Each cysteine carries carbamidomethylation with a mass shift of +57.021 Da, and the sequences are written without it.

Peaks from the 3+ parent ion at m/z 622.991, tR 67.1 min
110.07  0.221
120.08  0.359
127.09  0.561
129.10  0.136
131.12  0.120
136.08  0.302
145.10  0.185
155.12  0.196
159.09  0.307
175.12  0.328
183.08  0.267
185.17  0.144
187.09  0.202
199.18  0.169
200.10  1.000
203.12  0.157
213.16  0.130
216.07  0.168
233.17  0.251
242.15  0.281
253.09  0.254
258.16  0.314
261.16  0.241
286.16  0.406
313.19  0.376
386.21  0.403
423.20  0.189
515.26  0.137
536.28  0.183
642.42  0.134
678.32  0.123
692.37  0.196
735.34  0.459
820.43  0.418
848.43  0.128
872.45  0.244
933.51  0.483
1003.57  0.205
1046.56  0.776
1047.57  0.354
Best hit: VWIGLHDPTLGYEPNR
Confidence: strong, 90%
Next best: none found
Mods: none
Formula: C86H127N23O24
Matched intensity: 29%
Protein: Regenerating islet-derived protein 3-gamma (Reg3g, O09049)
Location: 102-117
Precursor neutral mass: 1865.951 Da
Specificity: one end was not made by the enzyme
Stretches of unproven order: V1-W2, I3-T9, P14-N15
Identified fragments: 175.12 y1 +R, 386.21 y3 +PN, 515.26 y4 +E, 678.32 y5 +Y, 735.34 y6 +G, 848.43 y7 +L, 286.16 b2 +VW, 258.16 a2, 423.20 internal GLHD, 110.07 Imm-H, 136.08 Imm-Y, 159.09 Imm-W

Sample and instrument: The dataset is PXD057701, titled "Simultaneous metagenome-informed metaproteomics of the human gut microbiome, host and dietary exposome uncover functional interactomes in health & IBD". The study's record names Homo sapiens and Mus musculus. The peptides come from proteins digested with trypsin. Fragmentation used: HCD.